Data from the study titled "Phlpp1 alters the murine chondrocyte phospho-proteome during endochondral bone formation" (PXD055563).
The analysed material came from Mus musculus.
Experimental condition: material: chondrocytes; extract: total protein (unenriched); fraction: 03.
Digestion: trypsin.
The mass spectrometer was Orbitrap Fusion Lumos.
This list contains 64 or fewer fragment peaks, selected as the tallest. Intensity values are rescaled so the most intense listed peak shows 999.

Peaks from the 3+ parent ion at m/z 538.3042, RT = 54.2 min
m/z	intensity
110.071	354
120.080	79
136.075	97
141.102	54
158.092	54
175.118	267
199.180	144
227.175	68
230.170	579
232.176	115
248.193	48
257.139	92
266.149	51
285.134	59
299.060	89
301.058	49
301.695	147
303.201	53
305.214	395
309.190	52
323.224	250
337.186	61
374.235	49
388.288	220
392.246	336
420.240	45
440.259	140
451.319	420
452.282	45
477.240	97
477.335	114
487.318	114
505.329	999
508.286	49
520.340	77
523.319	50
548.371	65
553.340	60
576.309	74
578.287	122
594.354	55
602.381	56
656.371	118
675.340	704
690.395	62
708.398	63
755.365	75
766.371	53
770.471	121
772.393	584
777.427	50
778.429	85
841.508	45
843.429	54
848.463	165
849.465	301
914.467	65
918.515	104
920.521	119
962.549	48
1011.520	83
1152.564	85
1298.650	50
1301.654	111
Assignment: (+304.21)-SLPPAAPPTTSNR
Conf.: almost certain, 99%
PTMs: a TMTpro tag on the N-terminus
Error: +0.2 ppm
Intensity explained: 46%
Organism: Mus musculus
Residues the ladder does not order: T10-N12
Fragment assignments:
175.118	y1
477.240	y4
578.287	y5
675.340	y6
772.393	y7
843.429	y8
914.467	y9
1011.520	y10
392.246	b1
505.329	b2
602.381	b3
770.471	b5
841.508	b6
158.092	y1-NH3
755.365	y7-NH3
487.318	b2-H2O
477.335	a2
266.149	internal-PPA
337.186	internal-PPAA
305.214	cleaved tag